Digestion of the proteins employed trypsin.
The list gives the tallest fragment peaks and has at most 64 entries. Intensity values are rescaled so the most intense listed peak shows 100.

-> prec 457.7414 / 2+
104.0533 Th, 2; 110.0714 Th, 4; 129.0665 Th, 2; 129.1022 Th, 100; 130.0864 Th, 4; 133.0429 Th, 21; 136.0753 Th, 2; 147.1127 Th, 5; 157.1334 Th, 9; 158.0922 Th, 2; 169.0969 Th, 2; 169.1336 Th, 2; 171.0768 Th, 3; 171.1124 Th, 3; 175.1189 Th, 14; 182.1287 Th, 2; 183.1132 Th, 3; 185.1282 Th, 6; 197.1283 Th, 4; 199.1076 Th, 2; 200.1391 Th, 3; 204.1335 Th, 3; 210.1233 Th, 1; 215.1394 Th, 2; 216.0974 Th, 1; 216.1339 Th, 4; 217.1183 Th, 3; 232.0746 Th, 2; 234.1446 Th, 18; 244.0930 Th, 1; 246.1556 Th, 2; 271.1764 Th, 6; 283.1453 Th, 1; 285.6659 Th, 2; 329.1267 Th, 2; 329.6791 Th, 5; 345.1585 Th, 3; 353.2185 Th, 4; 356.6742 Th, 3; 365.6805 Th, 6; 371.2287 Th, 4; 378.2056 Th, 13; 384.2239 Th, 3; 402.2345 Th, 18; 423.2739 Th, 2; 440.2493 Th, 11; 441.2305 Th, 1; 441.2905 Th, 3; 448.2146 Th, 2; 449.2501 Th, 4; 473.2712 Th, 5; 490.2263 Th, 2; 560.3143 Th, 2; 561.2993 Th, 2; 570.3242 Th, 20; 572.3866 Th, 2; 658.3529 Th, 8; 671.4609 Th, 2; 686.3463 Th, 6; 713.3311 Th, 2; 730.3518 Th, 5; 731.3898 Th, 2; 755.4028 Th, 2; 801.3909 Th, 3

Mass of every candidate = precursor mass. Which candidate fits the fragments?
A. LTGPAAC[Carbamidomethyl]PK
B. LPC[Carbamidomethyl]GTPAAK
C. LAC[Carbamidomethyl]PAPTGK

C, LAC[Carbamidomethyl]PAPTGK. b and y ions that find a matching peak: 4 for A, 2 for B and 11 for C.

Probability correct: 99%
Explained peaks: 129.1022 y1-H2O, 133.0429 C(cam) immonium, 570.3242 y6, 402.2345 y4, 157.1334 a2, 365.6805 y7++, 185.1282 b2, 147.1127 y1, 473.2712 y5, 730.3518 y7, 130.0864 y1-NH3, 204.1335 y2, 345.1585 b3, 801.3909 y8, 356.6742 y7-H2O++, 384.2239 y4-H2O, 285.6659 y6++, 329.1267 internal AC[Carbamidomethyl]P, 713.3311 y7-NH3